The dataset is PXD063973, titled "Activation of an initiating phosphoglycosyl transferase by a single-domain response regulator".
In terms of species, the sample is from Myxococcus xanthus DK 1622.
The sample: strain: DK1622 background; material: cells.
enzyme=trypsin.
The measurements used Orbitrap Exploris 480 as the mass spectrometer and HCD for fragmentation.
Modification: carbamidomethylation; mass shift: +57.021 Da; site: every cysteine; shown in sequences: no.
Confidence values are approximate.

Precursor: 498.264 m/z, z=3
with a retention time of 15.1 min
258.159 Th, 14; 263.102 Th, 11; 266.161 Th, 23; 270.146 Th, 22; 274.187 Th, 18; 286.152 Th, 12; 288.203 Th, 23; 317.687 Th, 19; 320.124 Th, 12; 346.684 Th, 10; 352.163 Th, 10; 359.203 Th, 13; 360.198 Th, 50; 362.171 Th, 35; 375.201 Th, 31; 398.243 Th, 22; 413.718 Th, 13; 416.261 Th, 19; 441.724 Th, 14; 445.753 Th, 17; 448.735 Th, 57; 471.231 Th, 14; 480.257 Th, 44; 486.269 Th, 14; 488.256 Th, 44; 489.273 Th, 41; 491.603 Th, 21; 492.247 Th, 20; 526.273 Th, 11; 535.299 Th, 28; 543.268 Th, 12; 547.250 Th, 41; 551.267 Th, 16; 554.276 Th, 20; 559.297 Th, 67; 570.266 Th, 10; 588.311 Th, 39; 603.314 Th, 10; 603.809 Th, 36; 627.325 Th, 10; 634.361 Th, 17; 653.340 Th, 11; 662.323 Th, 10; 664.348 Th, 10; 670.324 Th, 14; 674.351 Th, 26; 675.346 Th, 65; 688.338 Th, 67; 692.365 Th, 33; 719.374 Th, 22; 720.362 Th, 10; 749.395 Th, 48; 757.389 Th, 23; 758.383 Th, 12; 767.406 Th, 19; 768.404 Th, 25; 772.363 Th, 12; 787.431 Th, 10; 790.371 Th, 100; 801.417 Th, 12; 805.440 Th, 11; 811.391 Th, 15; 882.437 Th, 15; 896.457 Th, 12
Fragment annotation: 360.198 is y3+ +GQR; 488.256 is y4+ +Q; 559.297 is y5+ +A; 688.338 is y6+ +E; 801.417 is y7+ +I; 492.247 is b4+; 692.365 is b6+ +VT; 346.684 is b6++; 805.440 is b7+ +I; 286.152 is y2-NH3+; 471.231 is y4-NH3+; 670.324 is y6-H2O+; 664.348 is y12-H2O++; 258.159 is b2-H2O+; 674.351 is b6-H2O+; 675.346 is b6-NH3+; 787.431 is b7-H2O+
Suggested sequence: FKSEVTIEAQGQR, 0.99
Modifications: none | Molecular formula: C64H105N19O22 | Calculated mass: 1491.7682 Da | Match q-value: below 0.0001 | Species: Myxococcus xanthus | Measured neutral mass: 1491.770 Da | Residues the ladder does not order: F1-E4, V5-T6, G11-R13